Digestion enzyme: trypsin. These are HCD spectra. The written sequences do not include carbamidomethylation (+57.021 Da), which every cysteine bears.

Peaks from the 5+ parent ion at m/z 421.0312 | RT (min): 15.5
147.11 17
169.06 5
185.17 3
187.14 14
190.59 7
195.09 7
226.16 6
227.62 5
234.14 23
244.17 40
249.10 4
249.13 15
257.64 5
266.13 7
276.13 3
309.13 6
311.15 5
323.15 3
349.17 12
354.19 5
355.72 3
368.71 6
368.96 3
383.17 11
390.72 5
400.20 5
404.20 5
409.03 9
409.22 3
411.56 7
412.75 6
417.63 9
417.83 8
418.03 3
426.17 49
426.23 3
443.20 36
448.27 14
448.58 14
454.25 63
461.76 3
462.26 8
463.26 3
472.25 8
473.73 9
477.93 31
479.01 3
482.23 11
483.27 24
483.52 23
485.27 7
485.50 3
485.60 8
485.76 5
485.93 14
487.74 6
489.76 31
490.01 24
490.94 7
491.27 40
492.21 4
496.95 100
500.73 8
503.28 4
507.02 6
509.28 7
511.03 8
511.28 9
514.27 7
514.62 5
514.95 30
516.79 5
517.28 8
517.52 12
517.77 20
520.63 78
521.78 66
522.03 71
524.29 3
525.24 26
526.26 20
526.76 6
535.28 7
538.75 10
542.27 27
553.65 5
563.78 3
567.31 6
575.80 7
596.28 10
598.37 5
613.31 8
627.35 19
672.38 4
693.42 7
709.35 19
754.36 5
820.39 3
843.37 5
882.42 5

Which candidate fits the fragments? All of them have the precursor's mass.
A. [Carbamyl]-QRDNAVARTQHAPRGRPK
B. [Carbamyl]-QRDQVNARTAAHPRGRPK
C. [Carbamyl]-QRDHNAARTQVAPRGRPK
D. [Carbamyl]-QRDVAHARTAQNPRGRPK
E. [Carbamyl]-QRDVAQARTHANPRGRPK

E, which is [Carbamyl]-QRDVAQARTHANPRGRPK. Match counts for b and y ions: 5 for A, 5 for B, 6 for C, 10 for D and 15 for E.

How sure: very strong, 99%
Fragment assignments:
147.11  y1
226.16  y2-H2O
244.17  y2
311.15  b2-NH3
323.15  HAN internal
355.72  y6 2+
412.75  y7 2+
417.63  p-NH3 5+
417.83  p-NH3 5+ M+1
418.03  p-NH3 5+ M+2
426.17  b3-NH3
443.20  b3
448.27  y8 2+
454.25  y12 3+
496.95  y13 3+
514.27  a4
516.79  y9 2+
520.63  y14 3+
525.24  b4-NH3
526.76  b9-NH3 2+
535.28  b9 2+
542.27  b4
553.65  y15 3+
567.31  y10 2+
596.28  b5-NH3
613.31  b5
672.38  y12-NH3 2+
693.42  y6-NH3